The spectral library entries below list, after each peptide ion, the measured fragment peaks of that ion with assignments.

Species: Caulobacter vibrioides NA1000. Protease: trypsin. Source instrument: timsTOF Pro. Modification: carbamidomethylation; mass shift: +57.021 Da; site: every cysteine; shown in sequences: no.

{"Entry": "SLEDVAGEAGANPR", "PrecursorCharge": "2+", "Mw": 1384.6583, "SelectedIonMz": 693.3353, "mass_to_charge": [245.073, 272.169, 386.215, 397.205, 445.169, 445.191, 454.193, 502.209, 514.275, 516.268, 519.755, 526.253, 527.357, 528.352, 544.268, 562.258, 576.276, 585.271, 585.315, 586.320, 587.300, 593.279, 600.333, 601.245, 714.349, 714.368, 743.345, 754.366, 771.375, 773.418, 801.358, 842.409, 858.369, 941.478, 1055.501, 1168.577, 1185.548, 1200.639, 1370.748, 1385.717], "h": [313, 404, 1210, 427, 352, 2622, 515, 310, 1990, 1099, 369, 378, 822, 590, 972, 320, 352, 303, 1086, 1344, 414, 333, 903, 466, 620, 541, 564, 447, 4893, 375, 509, 4771, 2277, 518, 2502, 626, 342, 349, 743, 10000], "assignment": ["", "y2", "y3", "", "", "b4", "", "", "y5", "a5", "y11-18^2", "b5-18", "", "", "b5", "", "", "", "y6", "", "", "y12^2", "", "", "y7", "", "", "", "y8", "", "b8", "y9", "", "y10", "", "", "y12", "", "", ""]}
Match confidence: 0.99